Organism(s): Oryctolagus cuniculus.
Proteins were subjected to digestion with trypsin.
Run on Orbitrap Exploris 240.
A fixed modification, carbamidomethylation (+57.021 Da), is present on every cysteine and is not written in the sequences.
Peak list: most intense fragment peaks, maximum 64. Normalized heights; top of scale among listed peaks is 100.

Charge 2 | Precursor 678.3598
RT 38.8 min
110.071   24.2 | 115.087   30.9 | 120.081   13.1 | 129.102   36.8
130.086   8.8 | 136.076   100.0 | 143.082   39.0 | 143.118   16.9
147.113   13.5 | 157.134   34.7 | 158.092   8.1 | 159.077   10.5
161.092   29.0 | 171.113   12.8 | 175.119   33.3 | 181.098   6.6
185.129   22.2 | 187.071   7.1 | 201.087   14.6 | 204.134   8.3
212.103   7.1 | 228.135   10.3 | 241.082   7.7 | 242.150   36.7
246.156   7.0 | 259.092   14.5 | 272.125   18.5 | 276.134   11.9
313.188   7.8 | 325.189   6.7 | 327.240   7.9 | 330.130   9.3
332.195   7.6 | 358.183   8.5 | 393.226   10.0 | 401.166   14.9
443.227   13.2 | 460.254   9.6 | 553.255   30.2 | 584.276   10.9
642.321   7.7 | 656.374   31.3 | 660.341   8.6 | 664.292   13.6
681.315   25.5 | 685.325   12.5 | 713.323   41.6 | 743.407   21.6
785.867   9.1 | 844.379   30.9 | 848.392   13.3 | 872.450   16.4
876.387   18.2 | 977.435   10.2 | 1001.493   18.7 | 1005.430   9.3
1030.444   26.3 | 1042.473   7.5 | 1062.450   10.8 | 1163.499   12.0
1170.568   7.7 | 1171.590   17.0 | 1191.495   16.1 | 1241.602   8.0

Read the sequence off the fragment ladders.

From precursor m/z 678.3598 and charge 2+, the neutral mass comes to 1354.705 Da.

y-ion ladder, read starting at the C-terminus, from H2O plus a proton (19.018):
y1 147.113: +128.095 = K
y2 204.134: +57.021 = G
y3 332.195: +128.061 = Q
y4 460.254: +128.059 = Q
y6 656.374: +196.120 = maybe P + V; order not shown
y7 743.407: +87.033 = S
y8 872.450: +129.043 = E
y9 1001.493: +129.043 = E
y11 1171.590: +170.097 = maybe A + V, or G + L/I; order not shown
Interval from the last y ion to the full peptide (MH+): 184.12 = maybe A + L/I; order not shown

b series | from N-terminus | start H+ (1.007):
b2 185.129: +184.122 = maybe A + L/I; order not shown
b3 242.150: +57.021 = G

b 242.150 plus y 1001.493 differs from the neutral mass plus two protons by 113.08 = L/I

Result: <184.122>GLEES<196.120>QQGK, incomplete where a mass is shown. Mass does not tell L from I, so L stands for either.

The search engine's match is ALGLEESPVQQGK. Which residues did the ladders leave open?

184.122: AL, 184.121 by calculation
196.120: PV, 196.121 by calculation
Whole peptide: calculated 1354.709 Da, measured 1354.705.

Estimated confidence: 0.99
Assignments: 129.102 [y1-H2O]; 130.086 [y1-NH3]; 147.113 [y1]; 157.134 [a2]; 185.129 [b2]; 204.134 [y2]; 242.150 [b3]; 325.189 [int PVQ]; 332.195 [y3]; 443.227 [y4-NH3]; 460.254 [y4]; 656.374 [y6]; 743.407 [y7]; 872.450 [y8]; 1001.493 [y9]; 1171.590 [y11]
Likely interfering peptide: SGGRPEEYEGEYQCFAR, charge 3, m/z 678.96; its peaks: 175.119 [y1]; 246.156 [y2]; 358.183 [b4]; 393.226 [y3]; 553.255 [y4]; 584.276 [b6]; 681.315 [y5]; 713.323 [b7]; 844.379 [y6]; 876.387 [b8]; 1005.430 [b9]; 1030.444 [y8]; 1062.450 [b10]; 1191.495 [b11]